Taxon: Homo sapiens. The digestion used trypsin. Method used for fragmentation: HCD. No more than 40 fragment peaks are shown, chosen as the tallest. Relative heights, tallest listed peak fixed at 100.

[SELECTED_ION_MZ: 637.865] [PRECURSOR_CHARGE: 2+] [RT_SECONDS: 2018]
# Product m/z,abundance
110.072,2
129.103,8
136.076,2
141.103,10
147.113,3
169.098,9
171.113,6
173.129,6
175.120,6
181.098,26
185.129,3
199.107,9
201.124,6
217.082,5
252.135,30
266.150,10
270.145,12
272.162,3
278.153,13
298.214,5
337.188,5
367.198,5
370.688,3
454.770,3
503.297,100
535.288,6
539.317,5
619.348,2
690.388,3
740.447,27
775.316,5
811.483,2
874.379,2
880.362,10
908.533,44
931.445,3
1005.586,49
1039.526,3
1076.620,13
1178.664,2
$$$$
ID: PTAPPAPQVLQR, probability 0.99
Modifications: none | Formula: C57H95N17O16 | Matched intensity: 80% | Protein match: E3 ubiquitin-protein ligase HECW2 (HECW2, Q9P2P5) | Taxon: Homo sapiens | Precursor neutral mass: 1273.715 Da | Order taken from the database: P1-T2, P7-Q11
Peak annotations: 503.297 y9++, 1005.586 y9, 908.533 y8, 252.135 b3-H2O, 740.447 y6, 181.098 b2-H2O, 1076.620 y10, 270.145 b3, 266.150 APP internal, 141.103 AP-CO internal, 169.098 AP internal, 199.107 b2, 171.113 a2, 175.120 y1, 535.288 b6, 367.198 b4, 337.188 APPA internal, 454.770 y8++, 811.483 y7